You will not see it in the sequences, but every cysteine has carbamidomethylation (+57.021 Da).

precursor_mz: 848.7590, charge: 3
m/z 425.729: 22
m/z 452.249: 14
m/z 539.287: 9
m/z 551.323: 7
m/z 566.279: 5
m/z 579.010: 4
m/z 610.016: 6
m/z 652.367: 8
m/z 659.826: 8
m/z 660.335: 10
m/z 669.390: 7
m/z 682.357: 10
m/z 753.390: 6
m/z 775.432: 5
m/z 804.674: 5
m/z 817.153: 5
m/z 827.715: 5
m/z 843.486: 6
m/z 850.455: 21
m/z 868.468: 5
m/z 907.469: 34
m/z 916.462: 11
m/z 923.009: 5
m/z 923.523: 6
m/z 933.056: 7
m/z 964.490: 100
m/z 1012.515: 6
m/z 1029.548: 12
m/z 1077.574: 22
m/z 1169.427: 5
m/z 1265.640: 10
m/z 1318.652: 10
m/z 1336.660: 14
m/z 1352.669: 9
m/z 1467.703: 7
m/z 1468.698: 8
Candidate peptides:
  LGANSLLSCIYSGMIGGPAMVSFAK (very high)
Theoretical neutral mass: 2543.2586 Da | Share of listed intensity explained: 80% | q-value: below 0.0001 | Source protein: succinate dehydrogenase (sdhA, Q1D6J1) | Location: 416-440 | Taxon: Myxococcus xanthus | Order not shown by the fragments: L1-L7, S8-C9, S22-K25
Peaks accounted for:
- 425.729: y8++
- 452.249: y4
- 539.287: y11++
- 551.323: y5
- 652.367: b7-NH3
- 669.390: b7
- 682.357: y6
- 753.390: y7
- 850.455: y8
- 907.469: y9
- 916.462: b9
- 964.490: y10
- 1012.515: b10-NH3
- 1029.548: b10
- 1077.574: y11
- 1265.640: y13
- 1318.652: b13-H2O
- 1336.660: b13
- 1352.669: y14
- 1467.703: b14
- 1468.698: b14 iso1

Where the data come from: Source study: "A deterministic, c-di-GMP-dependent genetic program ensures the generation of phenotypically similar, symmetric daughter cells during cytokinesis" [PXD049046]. Organism: Myxococcus xanthus. Experimental condition: material: cells; treatment: biotin 100 µM and cephalexin 35 µg/ml; time: 4 h; medium: 1% CTT liquid medium; extract: streptavidin enrichment of biotinylated proteins, on-bead tryptic digest. Proteins were subjected to digestion with trypsin. Tandem mass spectra were obtained on Orbitrap Exploris 480 by means of HCD fragmentation.